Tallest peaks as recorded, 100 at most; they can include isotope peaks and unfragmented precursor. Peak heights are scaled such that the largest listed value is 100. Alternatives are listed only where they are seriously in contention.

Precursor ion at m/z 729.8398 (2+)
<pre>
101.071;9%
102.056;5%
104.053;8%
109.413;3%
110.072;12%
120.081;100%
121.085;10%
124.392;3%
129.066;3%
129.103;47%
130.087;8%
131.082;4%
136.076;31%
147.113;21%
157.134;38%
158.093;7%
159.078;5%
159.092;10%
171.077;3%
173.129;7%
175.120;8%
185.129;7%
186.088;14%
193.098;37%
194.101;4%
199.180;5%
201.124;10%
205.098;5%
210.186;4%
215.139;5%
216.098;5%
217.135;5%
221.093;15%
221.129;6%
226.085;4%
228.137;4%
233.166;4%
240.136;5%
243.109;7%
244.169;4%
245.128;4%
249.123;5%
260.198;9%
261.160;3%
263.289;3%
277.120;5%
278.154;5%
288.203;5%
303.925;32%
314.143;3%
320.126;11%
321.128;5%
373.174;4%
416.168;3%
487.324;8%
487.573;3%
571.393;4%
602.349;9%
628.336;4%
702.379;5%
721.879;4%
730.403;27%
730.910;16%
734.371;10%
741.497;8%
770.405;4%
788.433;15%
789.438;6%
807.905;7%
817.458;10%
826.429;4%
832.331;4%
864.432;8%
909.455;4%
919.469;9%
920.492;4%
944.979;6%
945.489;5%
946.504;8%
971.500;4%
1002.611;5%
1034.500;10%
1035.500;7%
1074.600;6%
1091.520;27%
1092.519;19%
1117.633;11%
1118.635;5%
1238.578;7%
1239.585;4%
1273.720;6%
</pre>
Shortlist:
1. GYFGDMWDNILK - confident, 99%
Modified residues: none
Chemical formula: C68H95N15O19S
Calculated monoisotopic mass: 1457.6649 Da
Error: +0.1 ppm
Bond coverage: 9 of 11
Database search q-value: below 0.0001
Taxon: Mus musculus
Precursor neutral mass: 1457.665 Da
Order not shown by the fragments: G1-Y2, N9-I10
Assigned peaks:
m/z 120.081: imm(F)
m/z 129.103: y1-H2O
m/z 193.098: a2
m/z 136.076: imm(Y)
m/z 1091.520: y9
m/z 147.113: y1
m/z 1092.519: y9 isotope
m/z 221.093: b2
m/z 788.433: y6
m/z 320.126: int(FGD)
m/z 159.092: imm(W)
m/z 1034.500: y8
m/z 121.085: imm(F) isotope
m/z 260.198: y2
m/z 602.349: y5
m/z 919.469: y7
m/z 104.053: imm(M)
m/z 130.087: y1-NH3
m/z 487.324: y4
m/z 1035.500: y8 isotope
m/z 1238.578: y10
m/z 789.438: y6 isotope
m/z 205.098: int(FG)
m/z 321.128: int(FGD) isotope
m/z 1239.585: y10 isotope
m/z 194.101: a2 isotope
m/z 228.137: int(NI)

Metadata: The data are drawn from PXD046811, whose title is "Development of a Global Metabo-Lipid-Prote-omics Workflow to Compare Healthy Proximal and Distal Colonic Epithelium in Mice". This sample is of Mus musculus origin. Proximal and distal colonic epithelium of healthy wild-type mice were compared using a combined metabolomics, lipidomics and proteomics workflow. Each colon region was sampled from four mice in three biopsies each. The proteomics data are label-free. Experimental condition: genotype: wild type; health: healthy. Proteolytic enzyme: trypsin. The mass spectrometer used was Q Exactive HF-X, with HCD as the fragmentation method.